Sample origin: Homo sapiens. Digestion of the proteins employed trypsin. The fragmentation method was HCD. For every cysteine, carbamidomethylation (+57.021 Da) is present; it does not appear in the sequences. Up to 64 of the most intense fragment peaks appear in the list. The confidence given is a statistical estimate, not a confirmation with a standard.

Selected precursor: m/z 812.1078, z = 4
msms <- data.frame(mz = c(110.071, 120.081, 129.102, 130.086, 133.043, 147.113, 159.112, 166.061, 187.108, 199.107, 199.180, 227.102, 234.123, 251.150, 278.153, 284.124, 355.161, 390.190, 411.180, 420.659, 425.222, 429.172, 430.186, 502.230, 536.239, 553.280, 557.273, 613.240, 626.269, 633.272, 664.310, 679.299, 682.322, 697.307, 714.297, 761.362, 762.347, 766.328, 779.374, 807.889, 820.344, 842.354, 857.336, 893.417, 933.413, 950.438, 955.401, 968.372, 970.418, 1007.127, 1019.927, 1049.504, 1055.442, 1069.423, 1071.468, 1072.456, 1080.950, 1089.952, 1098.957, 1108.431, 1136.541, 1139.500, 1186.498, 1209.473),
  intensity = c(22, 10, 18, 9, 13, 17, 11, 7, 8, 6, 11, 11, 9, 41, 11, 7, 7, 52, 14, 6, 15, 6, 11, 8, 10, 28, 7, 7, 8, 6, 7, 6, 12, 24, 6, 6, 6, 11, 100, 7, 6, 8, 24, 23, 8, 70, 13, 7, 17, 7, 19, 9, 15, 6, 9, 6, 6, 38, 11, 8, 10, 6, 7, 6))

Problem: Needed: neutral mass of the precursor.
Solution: 3244.402 Da; that is (m/z − 1.00728) times 4.

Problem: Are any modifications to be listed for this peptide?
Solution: Yes, the following: deamidation on N10.

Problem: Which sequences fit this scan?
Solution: LHCNTACLTN[Deamidated]SIHCPEEASVGNPEGAFMK
Match confidence: 99%

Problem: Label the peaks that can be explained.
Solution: 147.113 y1; 278.153 y2; 425.222 y3; 553.280 y5; 682.322 y6; 779.374 y7; 390.190 y7^2; 893.417 y8; 950.438 y9; 1049.504 y10; 1136.541 y11; 251.150 b2; 411.180 b3; 626.269 b5; 697.307 b6; 857.336 b7; 429.172 b7^2; 970.418 b8; 1071.468 b9; 536.239 b9^2; 1186.498 b10; 842.354 b14^2; 955.401 b16^2; 1019.927 b17^2; 1055.442 b18^2; 1098.957 b19^2; 129.102 y1-H2O; 130.086 y1-NH3; 664.310 y6-H2O; 761.362 y7-H2O; 933.413 y9-NH3; 679.299 b6-H2O; 420.659 b7-NH3^2; 1089.952 b19-H2O^2; 159.112 int. SV-CO; 187.108 int. SV; 199.107 int. PE-CO; 227.102 int. PE; 284.124 int. PEG; 355.161 int. PEGA; 502.230 int. PEGAF; 633.272 int. PEGAFM; 110.071 imm(H); 120.081 imm(F); 133.043 imm(C(cam))

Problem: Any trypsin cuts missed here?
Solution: None were missed.